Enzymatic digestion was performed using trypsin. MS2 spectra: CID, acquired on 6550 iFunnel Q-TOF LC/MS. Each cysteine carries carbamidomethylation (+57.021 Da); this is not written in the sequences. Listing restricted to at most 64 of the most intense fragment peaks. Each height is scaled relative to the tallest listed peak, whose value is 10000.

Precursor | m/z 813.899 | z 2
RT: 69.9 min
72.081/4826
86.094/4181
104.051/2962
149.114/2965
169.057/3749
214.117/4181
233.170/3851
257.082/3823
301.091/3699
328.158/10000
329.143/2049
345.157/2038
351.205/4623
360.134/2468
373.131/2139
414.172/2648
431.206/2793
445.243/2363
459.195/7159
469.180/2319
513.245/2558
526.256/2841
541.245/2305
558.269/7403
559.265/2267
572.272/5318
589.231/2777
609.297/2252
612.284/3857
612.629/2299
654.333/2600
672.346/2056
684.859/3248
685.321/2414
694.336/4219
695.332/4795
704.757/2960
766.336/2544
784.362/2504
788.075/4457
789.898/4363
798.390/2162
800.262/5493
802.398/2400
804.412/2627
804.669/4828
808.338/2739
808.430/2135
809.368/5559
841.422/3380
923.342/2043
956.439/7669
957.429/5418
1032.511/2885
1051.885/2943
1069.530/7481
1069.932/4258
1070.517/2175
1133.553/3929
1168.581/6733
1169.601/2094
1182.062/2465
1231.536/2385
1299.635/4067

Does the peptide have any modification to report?
No, nothing to report.

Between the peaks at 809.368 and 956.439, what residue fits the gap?
The observed gap, 147.071, agrees with the residue mass of phenylalanine (F), 147.068.

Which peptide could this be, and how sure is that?
VNNMVLFDPATYDK
How sure: 99%
Could also be: none

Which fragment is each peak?
72.081 immonium V
86.094 immonium L/I
104.051 immonium M
214.117 b2
328.158 b3
345.157 internal-NMV
360.134 internal-NNM
431.206 a4
459.195 b4
526.256 y4
541.245 b5-NH3
558.269 b5
654.333 b6-NH3
694.336 y6
809.368 y7
956.439 y8
1069.530 y9
1168.581 y10
1299.635 y11